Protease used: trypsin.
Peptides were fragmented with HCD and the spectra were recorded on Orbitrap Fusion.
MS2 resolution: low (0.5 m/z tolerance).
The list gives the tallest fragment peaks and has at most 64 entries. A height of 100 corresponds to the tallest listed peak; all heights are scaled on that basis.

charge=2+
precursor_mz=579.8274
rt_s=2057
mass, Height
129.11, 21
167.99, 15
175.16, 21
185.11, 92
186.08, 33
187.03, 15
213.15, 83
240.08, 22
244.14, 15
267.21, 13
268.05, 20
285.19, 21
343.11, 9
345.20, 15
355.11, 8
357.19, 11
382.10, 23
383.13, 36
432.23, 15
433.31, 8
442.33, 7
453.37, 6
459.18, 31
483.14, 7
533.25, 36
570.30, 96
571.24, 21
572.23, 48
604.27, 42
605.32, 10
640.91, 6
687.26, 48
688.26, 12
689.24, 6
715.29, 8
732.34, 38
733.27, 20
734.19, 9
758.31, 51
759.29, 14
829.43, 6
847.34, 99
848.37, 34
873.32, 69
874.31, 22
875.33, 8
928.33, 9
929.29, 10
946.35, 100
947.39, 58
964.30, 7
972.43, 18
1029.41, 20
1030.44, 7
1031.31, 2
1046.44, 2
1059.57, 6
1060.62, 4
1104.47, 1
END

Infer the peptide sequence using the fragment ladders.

Neutral precursor mass: 1157.640 Da, from m/z 579.8274 at charge 2+.

y ladder as read from the C-terminus, with water plus a proton (19.018) as the base:
y1 175.16: +156.14 = R
y 432.23: +257.07 = a gap that could be A + W, or E + K/Q, or R + T
y 533.25: +101.02 = T
y 604.27: +71.02 = A
y 732.34: +128.07 = K/Q
y 847.34: +115.00 = D
y 946.35: +99.01 = V
y 1059.57: +113.22 = L/I
Between the last y ion and the whole peptide (MH+): 99.08 = V

What the steps support is VLVD(K/Q)AT{257.07}R; they leave the rest open. L = Leu or Ile.

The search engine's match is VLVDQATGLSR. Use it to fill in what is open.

- GLS: calculated 257.138, observed 257.07
Calculated mass 1157.640 Da; observed 1157.640 Da.

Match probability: 0.99
What each peak is:
- 175.16: y1
- 432.23: y4
- 533.25: y5
- 267.21: y5²⁺
- 604.27: y6
- 732.34: y7
- 847.34: y8
- 946.35: y9
- 1059.57: y10
- 213.15: b2
- 244.14: y2-H2O
- 357.19: y3-H2O
- 715.29: y7-NH3
- 829.43: y8-H2O
- 185.11: a2
- 605.32: y6 isotope
- 733.27: y7 isotope
- 848.37: y8 isotope
- 947.39: y9 isotope
- 1060.62: y10 isotope